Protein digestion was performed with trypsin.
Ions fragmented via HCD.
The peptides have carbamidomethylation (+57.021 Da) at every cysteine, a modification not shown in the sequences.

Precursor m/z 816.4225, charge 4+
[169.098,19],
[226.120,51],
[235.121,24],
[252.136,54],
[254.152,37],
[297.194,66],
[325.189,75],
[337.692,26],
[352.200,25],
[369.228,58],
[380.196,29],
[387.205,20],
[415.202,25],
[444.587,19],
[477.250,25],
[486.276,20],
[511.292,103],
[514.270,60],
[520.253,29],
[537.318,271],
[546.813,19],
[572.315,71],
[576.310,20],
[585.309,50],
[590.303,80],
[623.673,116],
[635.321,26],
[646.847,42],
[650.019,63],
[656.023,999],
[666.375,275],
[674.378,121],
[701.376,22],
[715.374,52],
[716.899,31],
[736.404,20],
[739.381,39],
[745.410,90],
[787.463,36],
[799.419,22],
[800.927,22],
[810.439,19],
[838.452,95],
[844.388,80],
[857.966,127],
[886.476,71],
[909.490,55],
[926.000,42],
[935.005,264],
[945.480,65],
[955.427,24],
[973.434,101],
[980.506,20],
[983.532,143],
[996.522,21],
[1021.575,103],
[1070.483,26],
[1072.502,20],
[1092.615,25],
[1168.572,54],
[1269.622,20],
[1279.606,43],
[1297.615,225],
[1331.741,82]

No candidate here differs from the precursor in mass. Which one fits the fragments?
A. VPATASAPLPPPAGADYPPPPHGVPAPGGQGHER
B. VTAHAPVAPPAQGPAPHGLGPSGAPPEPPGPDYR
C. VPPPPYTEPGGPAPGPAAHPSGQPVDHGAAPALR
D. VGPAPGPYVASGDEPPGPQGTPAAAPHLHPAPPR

Result: D, VGPAPGPYVASGDEPPGPQGTPAAAPHLHPAPPR.

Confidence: 99%
Matched peaks:
369.228  y(3)
537.318  y(5)
674.378  y(6)
337.692  y(6)²⁺
787.463  y(7)
1021.575  y(9)
511.292  y(9)²⁺
1092.615  y(10)
546.813  y(10)²⁺
1331.741  y(13)
666.375  y(13)²⁺
444.587  y(13)³⁺
716.899  y(14)²⁺
745.410  y(15)²⁺
857.966  y(17)²⁺
572.315  y(17)³⁺
886.476  y(18)²⁺
935.005  y(19)²⁺
623.673  y(19)³⁺
983.532  y(20)²⁺
656.023  y(20)³⁺
254.152  b(3)
325.189  b(4)
739.381  b(8)
838.452  b(9)
909.490  b(10)
996.522  b(11)
1168.572  b(13)
1297.615  b(14)
352.200  y(3)-NH3
736.404  y(15)-H2O²⁺
800.927  y(16)-NH3²⁺
926.000  y(19)-H2O²⁺
1279.606  b(14)-H2O
297.194  a(4)
1269.622  a(14)
169.098  internal PA
226.120  internal PQ
235.121  internal PH
252.136  internal PGP
380.196  internal PGPQ
415.202  internal PGPY
477.250  internal PPGPQ
514.270  internal PGPYV
585.309  internal PGPYVA